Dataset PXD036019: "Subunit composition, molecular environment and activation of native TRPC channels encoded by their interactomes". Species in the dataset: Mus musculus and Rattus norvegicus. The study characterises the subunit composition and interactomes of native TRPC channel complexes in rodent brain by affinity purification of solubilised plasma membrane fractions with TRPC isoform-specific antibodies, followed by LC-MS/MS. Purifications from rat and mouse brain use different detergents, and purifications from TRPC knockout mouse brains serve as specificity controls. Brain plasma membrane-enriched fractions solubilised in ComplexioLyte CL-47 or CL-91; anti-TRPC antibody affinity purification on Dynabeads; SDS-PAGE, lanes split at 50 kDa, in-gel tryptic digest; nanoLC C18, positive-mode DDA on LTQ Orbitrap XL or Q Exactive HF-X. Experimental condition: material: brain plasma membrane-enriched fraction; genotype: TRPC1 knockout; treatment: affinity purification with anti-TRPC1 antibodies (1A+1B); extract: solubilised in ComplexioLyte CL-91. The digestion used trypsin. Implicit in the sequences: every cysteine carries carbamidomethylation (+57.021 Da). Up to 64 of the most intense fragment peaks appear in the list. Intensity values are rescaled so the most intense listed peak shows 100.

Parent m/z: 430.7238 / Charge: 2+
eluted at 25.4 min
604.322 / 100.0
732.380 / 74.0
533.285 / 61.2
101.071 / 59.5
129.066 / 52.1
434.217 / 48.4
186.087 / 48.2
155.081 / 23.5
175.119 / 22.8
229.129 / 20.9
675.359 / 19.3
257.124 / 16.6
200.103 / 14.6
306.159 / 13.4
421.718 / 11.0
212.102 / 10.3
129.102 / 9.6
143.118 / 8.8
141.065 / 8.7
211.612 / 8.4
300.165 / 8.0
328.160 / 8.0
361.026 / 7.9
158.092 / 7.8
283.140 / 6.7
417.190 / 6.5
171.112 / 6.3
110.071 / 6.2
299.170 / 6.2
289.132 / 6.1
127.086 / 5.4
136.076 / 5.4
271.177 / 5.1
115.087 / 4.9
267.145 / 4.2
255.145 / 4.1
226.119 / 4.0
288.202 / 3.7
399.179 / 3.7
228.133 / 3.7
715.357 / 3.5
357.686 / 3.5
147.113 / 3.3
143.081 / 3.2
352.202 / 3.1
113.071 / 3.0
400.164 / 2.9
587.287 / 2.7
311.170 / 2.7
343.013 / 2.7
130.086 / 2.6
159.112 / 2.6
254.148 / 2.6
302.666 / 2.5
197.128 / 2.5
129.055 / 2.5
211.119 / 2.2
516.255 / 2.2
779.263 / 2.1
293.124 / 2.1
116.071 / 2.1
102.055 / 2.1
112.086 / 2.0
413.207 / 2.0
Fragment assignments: 175.119 is y1; 306.159 is y2; 434.217 is y3; 533.285 is y4; 267.145 is y4 2+; 604.322 is y5; 302.666 is y5 2+; 675.359 is y6; 732.380 is y7; 129.066 is b2; 186.087 is b3; 257.124 is b4; 328.160 is b5; 289.132 is y2-NH3; 417.190 is y3-NH3; 516.255 is y4-NH3; 715.357 is y7-NH3; 101.071 is a2; 158.092 is a3; 229.129 is a4; 300.165 is a5; 421.718 is p-H2O 2+; 115.087 is int(AA-CO); 143.081 is int(AA); 143.118 is int(AV-CO); 171.112 is int(AV); 200.103 is int(AGA); 228.133 is int(VQ); 299.170 is int(AVQ); 112.086 is Imm-R-NH3
Proposed peptides:
- GAGAAVQMR | 0.99
Mass error: -0.4 ppm; Intensity explained: 80%; Backbone bonds with an ion: 7 of 8; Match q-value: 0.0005; Observed mass: 859.433 Da; Order not fixed by the main ion series: G1-A2